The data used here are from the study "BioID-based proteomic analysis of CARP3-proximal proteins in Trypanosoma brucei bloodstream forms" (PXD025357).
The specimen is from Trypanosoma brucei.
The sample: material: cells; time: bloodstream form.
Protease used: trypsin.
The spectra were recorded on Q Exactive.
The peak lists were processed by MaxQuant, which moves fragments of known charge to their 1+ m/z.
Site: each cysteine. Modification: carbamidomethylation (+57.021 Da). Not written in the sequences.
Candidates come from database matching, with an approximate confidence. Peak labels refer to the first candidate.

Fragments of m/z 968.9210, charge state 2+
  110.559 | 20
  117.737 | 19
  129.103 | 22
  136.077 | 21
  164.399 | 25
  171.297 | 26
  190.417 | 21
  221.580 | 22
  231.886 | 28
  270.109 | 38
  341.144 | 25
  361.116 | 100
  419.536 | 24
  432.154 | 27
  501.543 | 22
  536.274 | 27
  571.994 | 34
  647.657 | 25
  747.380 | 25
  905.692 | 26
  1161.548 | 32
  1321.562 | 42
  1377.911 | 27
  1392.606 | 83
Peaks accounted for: y7 at 747.38 | y11 at 1161.55 | y12 at 1321.56 | y13 at 1392.61 | b3 at 361.12 | b4 at 432.15 | y1-H2O at 129.10
Proposed peptides:
1) AECALACGDNQAASEELK | 90%
PTMs: only the fixed ones; Chemical formula: C76H125N23O32S2; Calculated mass: 1935.8302 Da; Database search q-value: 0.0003; Protein match: TPR-repeat-containing chaperone protein DNAJ, putative (Tb07.28B13.340, Q57WH8)